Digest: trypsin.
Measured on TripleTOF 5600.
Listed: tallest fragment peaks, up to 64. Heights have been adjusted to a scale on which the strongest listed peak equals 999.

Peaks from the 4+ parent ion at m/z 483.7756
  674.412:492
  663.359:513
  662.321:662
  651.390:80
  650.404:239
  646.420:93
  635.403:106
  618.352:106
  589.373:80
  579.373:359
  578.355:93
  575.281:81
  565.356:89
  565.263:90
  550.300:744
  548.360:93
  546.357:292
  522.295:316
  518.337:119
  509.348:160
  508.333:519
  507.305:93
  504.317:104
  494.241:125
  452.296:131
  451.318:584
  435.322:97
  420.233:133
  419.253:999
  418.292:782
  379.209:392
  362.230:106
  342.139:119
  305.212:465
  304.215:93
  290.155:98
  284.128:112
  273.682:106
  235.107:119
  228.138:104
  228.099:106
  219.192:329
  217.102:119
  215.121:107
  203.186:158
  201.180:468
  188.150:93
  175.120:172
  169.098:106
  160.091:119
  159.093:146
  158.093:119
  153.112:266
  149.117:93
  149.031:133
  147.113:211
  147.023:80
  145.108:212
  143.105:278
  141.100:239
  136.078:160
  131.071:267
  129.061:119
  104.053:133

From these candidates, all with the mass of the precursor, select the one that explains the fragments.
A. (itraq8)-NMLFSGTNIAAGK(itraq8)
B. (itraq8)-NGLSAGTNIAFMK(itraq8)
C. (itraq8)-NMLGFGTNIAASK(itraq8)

Candidate A: (itraq8)-NMLFSGTNIAAGK(itraq8).

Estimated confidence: 99%
Assignments: 104.053 -> imm M | 305.212 -> tag ion | 379.209 -> y12 4+ | 419.253 -> b1 | 451.318 -> y1 | 508.333 -> y2 | 522.295 -> a2 | 550.300 -> b2 | 579.373 -> y3 | 650.404 -> y4